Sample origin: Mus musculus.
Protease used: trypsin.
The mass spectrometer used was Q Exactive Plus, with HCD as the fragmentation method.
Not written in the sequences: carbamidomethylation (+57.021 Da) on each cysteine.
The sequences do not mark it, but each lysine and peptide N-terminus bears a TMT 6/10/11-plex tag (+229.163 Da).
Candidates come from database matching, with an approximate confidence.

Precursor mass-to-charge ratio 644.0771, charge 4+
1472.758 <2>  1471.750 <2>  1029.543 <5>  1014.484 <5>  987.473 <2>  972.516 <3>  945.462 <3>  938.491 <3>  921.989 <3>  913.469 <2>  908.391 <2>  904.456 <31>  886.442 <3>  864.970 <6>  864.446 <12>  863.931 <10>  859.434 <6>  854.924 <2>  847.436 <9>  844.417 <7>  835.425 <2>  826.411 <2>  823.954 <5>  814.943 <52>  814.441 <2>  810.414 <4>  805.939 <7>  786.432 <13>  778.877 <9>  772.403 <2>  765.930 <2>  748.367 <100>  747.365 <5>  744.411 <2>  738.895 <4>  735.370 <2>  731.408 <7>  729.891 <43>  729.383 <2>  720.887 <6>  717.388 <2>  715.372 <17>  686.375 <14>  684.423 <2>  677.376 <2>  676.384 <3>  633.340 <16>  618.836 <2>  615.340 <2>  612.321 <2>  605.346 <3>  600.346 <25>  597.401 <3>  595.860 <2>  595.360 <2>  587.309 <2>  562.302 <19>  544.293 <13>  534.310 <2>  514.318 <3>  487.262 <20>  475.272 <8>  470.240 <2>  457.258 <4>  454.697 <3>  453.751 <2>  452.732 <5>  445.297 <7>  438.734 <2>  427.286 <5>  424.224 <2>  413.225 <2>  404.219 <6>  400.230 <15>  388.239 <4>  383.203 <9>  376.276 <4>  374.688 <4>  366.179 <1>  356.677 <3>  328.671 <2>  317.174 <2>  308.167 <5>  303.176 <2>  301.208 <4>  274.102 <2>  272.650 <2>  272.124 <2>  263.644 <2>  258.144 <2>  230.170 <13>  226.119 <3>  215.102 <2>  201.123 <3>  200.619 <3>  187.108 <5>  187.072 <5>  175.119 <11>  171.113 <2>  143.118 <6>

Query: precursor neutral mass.
Subtract 1.00728 from the m/z and multiply the result by 4: 2572.279 Da.

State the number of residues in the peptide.
20 residues long.

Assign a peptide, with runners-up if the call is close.
ASSSADVGISKS(ph)TEDLSPQR
Confidence in the match: 0.95
Not ruled out: none close

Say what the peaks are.
143.118: internal GI-CO
171.113: internal GI
175.119: y_1
187.072: internal AD
187.108: internal DV-CO
200.619: y_3++
201.123: internal IS
215.102: internal DV
226.119: internal PQ
230.170: cleaved tag
258.144: internal GIS
272.124: internal DVG
274.102: internal SAD
301.208: b_1
303.176: y_2
383.203: y_3-NH3
388.239: b_2
400.230: y_3
427.286: internal SK-H2O
445.297: internal SK
457.258: b_3-H2O
470.240: y_4-NH3
475.272: b_3
487.262: y_4
534.310: a_4
544.293: b_4-H2O
562.302: b_4
600.346: y_5
605.346: a_5
633.340: b_5
686.375: y_10-H3PO4++
715.372: y_6
729.891: y_11-H3PO4++
735.370: y_10++
748.367: b_6
765.930: b_12-H3PO4++
778.877: y_11++
786.432: y_12-H3PO4++
814.943: y_13-H3PO4++
826.411: y_7-H2O
835.425: y_12++
844.417: y_7
847.436: b_7
854.924: y_13-H2O++
863.931: y_13++
886.442: b_8-H2O
904.456: b_8
913.469: y_14++
921.989: y_15-H3PO4++
938.491: b_15-H3PO4++
945.462: y_8
987.473: b_15++
1014.484: y_9-H3PO4

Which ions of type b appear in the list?
b1, b2, b3, b4, b5, b6, b7, b8 and b15.